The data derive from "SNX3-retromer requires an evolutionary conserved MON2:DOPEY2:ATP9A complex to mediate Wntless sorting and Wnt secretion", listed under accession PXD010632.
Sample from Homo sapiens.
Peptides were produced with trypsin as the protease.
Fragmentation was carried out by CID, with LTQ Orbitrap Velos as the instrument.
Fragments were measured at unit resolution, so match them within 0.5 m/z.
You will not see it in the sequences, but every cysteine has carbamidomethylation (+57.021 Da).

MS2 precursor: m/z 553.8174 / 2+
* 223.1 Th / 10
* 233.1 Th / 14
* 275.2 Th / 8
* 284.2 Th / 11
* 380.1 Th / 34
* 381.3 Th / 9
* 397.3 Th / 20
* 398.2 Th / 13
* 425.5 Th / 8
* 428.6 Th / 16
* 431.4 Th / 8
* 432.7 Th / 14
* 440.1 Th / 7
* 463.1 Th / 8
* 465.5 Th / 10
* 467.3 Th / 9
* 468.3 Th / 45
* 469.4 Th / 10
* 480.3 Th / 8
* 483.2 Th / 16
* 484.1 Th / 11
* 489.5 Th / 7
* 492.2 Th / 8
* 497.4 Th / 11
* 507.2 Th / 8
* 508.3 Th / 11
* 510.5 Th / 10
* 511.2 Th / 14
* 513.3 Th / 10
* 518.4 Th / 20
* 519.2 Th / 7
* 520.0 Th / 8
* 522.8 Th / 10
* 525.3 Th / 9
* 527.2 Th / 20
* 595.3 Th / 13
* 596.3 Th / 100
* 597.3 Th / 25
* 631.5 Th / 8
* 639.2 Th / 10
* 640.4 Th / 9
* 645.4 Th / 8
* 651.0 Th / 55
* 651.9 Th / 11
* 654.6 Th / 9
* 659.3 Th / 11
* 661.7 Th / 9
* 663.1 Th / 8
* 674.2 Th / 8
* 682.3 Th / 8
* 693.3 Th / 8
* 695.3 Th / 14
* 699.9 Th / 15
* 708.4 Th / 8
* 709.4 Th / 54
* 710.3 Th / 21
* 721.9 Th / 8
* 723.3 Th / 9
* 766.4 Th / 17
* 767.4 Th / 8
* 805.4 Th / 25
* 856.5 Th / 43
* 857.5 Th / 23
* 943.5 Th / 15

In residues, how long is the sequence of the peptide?
Length: 9 residues.

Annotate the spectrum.
y2 284.2
y3 397.3
y4 468.3
y5 596.3
y6 709.4
y7 856.5
y8 943.5
b4 511.2
b5 639.2
b2-H2O 233.1
b3-H2O 380.1
b6-NH3 693.3
b7-H2O 805.4
a2 223.1
a6 682.3
b3-H2O M+1 381.3
y4 M+1 469.4
y5 M+1 597.3
y7 M+1 857.5

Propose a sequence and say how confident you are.
YSFIQALVR[+10.0083] (secure, 99%)

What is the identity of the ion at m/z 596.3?
m/z 596.3, ion y5, the last 5 residues (QALVR), charge 1+.

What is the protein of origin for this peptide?
Nuclear pore complex protein Nup205 (NUP205, Q92621), residues 1993 to 2001.

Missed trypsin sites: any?
No site was missed.